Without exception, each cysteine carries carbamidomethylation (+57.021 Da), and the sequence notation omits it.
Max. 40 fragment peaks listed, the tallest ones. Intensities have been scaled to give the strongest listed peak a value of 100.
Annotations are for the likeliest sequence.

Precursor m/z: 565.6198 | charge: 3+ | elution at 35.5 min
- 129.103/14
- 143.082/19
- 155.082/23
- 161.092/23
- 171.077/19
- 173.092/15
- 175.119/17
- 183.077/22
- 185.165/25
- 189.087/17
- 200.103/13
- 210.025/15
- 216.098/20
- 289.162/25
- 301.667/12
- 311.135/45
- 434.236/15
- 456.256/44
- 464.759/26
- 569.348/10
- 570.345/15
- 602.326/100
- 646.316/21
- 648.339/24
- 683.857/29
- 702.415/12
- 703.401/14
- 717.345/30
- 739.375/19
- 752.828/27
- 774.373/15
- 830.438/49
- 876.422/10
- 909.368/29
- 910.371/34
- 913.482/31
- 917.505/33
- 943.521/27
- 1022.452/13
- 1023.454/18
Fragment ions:
mz,ion
175.119,y1
434.236,y4
602.326,y6
301.667,y6(2+)
830.438,y8
943.521,y9
648.339,y13(2+)
683.857,y14(2+)
739.375,y15-NH3(2+)
183.077,b2-H2O
311.135,b3-H2O
173.092,a2
161.092,internal-TS-CO
171.077,internal-TS-H2O
189.087,internal-TS
200.103,internal-AQ
216.098,internal-GTG
Best match: EAQAGTGHIIDPATSAR (99%)
Monoisotopic mass: 1693.8384 Da
Protein match: Plectin (PLEC, Q15149)
Location: 3196-3212
Taxon: Homo sapiens

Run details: Taxon: Homo sapiens. Conditions of this sample: material: lung tissue; clinical group: lung adenocarcinoma tumor; method: nanoLC-MS/MS, Q Exactive Plus, data-dependent, label-free. The experiment used HCD for fragmentation.